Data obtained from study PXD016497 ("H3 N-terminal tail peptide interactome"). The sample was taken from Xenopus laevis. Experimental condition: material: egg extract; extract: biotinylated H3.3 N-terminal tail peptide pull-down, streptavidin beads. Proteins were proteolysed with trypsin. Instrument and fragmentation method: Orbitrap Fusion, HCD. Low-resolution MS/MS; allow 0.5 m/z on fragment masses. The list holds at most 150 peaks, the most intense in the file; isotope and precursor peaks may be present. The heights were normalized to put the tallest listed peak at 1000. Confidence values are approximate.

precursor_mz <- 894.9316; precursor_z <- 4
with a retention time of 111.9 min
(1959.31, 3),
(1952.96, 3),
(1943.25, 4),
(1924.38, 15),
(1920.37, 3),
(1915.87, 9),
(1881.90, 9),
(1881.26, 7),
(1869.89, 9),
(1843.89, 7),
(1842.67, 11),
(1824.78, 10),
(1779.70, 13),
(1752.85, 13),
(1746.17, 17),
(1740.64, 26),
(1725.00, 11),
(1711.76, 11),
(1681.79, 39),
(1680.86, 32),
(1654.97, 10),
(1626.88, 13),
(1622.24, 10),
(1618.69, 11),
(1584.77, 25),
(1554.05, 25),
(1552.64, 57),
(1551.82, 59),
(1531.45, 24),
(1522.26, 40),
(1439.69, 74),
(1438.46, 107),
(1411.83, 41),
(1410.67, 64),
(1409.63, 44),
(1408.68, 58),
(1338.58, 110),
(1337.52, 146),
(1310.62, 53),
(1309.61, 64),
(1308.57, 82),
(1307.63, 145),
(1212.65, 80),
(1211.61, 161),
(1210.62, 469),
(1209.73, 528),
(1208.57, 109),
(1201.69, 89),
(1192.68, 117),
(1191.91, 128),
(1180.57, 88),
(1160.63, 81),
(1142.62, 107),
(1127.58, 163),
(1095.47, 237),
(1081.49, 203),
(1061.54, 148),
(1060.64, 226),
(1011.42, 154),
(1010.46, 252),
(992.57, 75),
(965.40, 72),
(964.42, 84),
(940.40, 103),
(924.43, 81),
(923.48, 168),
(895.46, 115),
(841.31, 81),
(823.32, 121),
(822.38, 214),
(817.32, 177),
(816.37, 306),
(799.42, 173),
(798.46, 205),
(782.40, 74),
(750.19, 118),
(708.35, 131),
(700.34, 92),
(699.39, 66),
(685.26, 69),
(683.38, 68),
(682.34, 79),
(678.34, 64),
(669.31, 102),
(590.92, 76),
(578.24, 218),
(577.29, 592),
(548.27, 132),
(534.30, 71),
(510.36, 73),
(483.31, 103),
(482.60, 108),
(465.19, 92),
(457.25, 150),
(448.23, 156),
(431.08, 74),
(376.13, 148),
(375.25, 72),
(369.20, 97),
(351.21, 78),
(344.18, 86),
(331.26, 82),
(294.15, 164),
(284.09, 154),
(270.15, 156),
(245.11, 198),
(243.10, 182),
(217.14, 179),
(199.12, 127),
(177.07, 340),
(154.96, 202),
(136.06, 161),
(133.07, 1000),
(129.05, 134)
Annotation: 294.15 [y2], 577.29 [y4], 708.35 [y5], 822.38 [y6], 923.48 [y7], 1010.46 [y8], 1081.49 [y9], 1740.64 [y15], 1209.73 [y21(2+)], 448.23 [b4], 816.37 [b8], 457.25 [b9(2+)], 1127.58 [b21(2+)], 129.05 [y1-18], 992.57 [y8-18], 1551.82 [y13-17], 1095.47 [y19-18(2+)], 431.08 [b4-17], 699.39 [b7-18], 700.34 [b7-17], 798.46 [b8-18], 1142.62 [b11-17], 1681.79 [b16-18], 136.06 [imm. Y], 578.24 [y4 M+1], 817.32 [b8 M+1], 823.32 [y6 M+1], 924.43 [y7 M+1], 1011.42 [y8 M+1], 1552.64 [y13-17 M+1]
Possible peptides:
* IGYNPATVPFVPISGWHGDNMLEASTNMPWFK (prob. 0.99)
PTMs: none | Formula: C166H238N40O45S2 | Theoretical neutral mass: 3575.7006 Da | Mass error: -0.9 ppm | Observed mass: 3575.697 Da | Order not fixed by the main ion series: I1-N4, P5-V8, F10-V11, P12-H17, G18-M21, L22-E23, P29-W30, F31-K32